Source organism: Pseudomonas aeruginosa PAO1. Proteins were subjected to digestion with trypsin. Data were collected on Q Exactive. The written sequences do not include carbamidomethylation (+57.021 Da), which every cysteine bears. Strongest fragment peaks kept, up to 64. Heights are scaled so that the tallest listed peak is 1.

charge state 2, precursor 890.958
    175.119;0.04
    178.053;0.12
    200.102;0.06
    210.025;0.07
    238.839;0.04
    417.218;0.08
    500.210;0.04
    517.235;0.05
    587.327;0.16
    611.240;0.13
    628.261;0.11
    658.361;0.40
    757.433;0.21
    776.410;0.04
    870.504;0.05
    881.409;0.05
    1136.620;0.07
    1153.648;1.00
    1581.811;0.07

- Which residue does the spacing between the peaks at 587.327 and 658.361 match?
  Subtraction gives 71.034, which matches the residue mass of alanine (A) (71.037).

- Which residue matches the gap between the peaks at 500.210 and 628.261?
  The residue mass of glutamine (Q) is 128.059, which matches the gap of 128.051.

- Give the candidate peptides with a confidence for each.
  AQGENQPWLVAGIRQN
Match confidence: 99%

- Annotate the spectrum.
  200.10 b2
417.22 y3
500.21 b5
587.33 y5
611.24 b6-NH3
628.26 b6
658.36 y6
757.43 y7
870.50 y8
1136.62 y10-NH3
1153.65 y10
1581.81 y14